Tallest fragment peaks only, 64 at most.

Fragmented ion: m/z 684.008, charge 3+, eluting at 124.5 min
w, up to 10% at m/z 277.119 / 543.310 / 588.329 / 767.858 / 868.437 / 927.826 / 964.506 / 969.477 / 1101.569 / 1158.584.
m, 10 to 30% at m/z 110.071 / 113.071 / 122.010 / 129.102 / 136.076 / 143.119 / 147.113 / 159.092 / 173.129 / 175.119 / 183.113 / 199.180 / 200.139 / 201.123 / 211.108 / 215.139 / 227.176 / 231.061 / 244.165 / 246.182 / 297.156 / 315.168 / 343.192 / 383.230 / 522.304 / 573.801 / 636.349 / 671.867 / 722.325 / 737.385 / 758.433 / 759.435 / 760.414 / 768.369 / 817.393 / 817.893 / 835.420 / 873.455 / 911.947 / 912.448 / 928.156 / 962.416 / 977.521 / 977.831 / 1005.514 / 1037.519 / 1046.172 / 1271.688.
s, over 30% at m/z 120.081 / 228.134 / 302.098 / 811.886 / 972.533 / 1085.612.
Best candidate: LNSLC(+45.99)MAWLVDHVYAIR [secure, 99%]
Modified residues: methylthio (MMTS) blocking on C5 | Calculated mass: 2048.9998 Da | Explained intensity: 39% | Bond coverage: 12 of 16 | Neutral mass: 2049.002 Da | Residues whose order the peaks leave open: L1-N2, H12-V13, Y14-I16
Ions assigned: 110.071 immonium H, 136.076 immonium Y, 159.092 immonium W, 175.119 y1, 200.139 a2, 211.108 b2-17, 228.134 b2, 297.156 b3-18, 315.168 b3, 522.304 y4, 543.310 y9^2+, 636.349 y10^2+, 671.867 y11^2+, 737.385 y12^2+, 758.433 y6, 811.886 y13^2+, 868.437 y14^2+, 873.455 y7, 911.947 y15^2+, 912.448 y15^2+ isotope, 972.533 y8, 1085.612 y9, 1271.688 y10

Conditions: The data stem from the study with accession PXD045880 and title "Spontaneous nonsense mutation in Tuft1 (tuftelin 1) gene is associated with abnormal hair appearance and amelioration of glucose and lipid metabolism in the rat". The analysed material came from Rattus norvegicus. Sample details: strain: BXH6 recombinant inbred; material: liver; genotype: wild type. Proteins were subjected to digestion with trypsin. The fragmentation method was HCD, and the measurements were made on Orbitrap Exploris 480.